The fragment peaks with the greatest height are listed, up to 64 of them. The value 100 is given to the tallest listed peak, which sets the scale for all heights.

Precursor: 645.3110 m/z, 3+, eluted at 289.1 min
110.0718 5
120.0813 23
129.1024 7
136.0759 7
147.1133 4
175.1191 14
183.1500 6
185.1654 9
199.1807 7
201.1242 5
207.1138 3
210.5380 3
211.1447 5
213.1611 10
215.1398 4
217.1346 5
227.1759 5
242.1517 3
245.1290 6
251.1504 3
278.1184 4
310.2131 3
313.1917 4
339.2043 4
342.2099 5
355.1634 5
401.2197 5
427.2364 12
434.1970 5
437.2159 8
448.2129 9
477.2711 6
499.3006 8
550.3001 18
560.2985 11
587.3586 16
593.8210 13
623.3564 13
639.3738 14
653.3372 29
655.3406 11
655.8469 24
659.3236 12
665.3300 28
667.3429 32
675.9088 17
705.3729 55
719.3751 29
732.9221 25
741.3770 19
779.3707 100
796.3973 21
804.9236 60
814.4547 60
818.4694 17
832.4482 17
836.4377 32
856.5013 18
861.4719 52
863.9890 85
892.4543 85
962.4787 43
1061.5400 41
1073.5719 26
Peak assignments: 175.1191 is y1 +R, 437.2159 is y3 +FD, 550.3001 is y4 +I, 665.3300 is y5 +D, 779.3707 is y6 +N, 892.4543 is y7 +I, 120.0813 is immonium F
Likeliest peptide: KSMSIM[+15.9949]NSFINDIFDR
ID confidence: tentative
Also possible: KSM[+15.9949]SIMNSFINDIFDR (speculative)
The doubt is over which residue is modified.
Protein: Histone H2B (BN1205_038620, A0A0F7UNS9); Taxon: Toxoplasma gondii; Observed mass: 1932.911 Da

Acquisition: Species in the dataset: Homo sapiens and Toxoplasma gondii RH. Conditions of this sample: strain: RH AP2XII-1 mAID / AP2XI-2 mAID; material: infected human foreskin fibroblast cells; genotype: AP2XII-1 and AP2XI-2 conditional double knockdown (auxin-inducible degron); treatment: indole-3-acetic acid (AP2 depletion); time: 48 h; medium: DMEM with 10% fetal bovine serum. The digesting enzyme was trypsin. The measurements were made on Q Exactive HF.